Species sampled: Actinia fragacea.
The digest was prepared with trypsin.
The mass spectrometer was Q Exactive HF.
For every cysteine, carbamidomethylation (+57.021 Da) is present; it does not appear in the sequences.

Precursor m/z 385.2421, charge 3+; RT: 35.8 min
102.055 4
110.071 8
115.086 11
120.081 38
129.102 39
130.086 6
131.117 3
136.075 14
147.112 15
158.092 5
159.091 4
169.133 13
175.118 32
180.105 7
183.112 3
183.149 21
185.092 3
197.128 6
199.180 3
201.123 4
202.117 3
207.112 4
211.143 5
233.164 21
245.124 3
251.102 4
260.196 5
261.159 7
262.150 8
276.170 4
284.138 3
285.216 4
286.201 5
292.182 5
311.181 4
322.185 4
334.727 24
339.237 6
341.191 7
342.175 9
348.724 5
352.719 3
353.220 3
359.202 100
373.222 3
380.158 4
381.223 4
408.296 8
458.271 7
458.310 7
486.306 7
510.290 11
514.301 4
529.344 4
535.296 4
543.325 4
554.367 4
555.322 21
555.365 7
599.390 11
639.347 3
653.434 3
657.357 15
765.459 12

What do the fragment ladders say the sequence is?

Neutral precursor mass: 1152.704 Da, from m/z 385.2421 at charge 3+.

y-ion series, C-terminus onward, starting at 19.018 (water plus a proton):
y1 175.118: +156.100 = R
y2 262.150: +87.032 = S
y3 359.202: +97.052 = P
y4 458.271: +99.069 = V
y5 555.322: +97.051 = P
y7 765.459: +210.137 = possibly L/I + P (order not shown)
Going from the last y ion to the whole peptide (MH+): 388.25 = an unassigned stretch

For the b series, read from the N-terminus and start from a proton (1.007):
b2 261.159: +260.152 = possibly F + L/I (order not shown)
b4 486.306: +225.147 = possibly K + P (order not shown)
b5 599.390: +113.084 = L/I

The complement of y 765.459 lies 128.10 from b 261.159: K
The complement of y 765.459 lies 97.05 from b 486.306: P

That gives <gap 260.152>KPLPVPSR; these steps do not settle the rest. Mass does not tell L from I, so L stands for either.

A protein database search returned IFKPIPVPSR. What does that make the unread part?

The gap of 260.152 is IF, calculated 260.152.
Its calculated mass is 1152.702 Da, and the precursor gives 1152.704.

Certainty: confident, 99%
Explained peaks:
120.081	F immonium
158.092	y(1)-NH3
169.133	PV-CO internal
175.118	y(1)
180.105	y(3)^2+
183.149	PI-CO internal
185.092	PS internal
197.128	PV internal
211.143	PI internal
233.164	a(2)
245.124	y(2)-NH3
261.159	b(2)
262.150	y(2)
276.170	FK internal
339.237	KPI internal
341.191	y(3)-H2O
342.175	y(3)-NH3
348.724	b(6)^2+
359.202	y(3)
373.222	FKP internal
458.271	y(4)
458.310	a(4)
486.306	b(4)
555.322	y(5)
599.390	b(5)
765.459	y(7)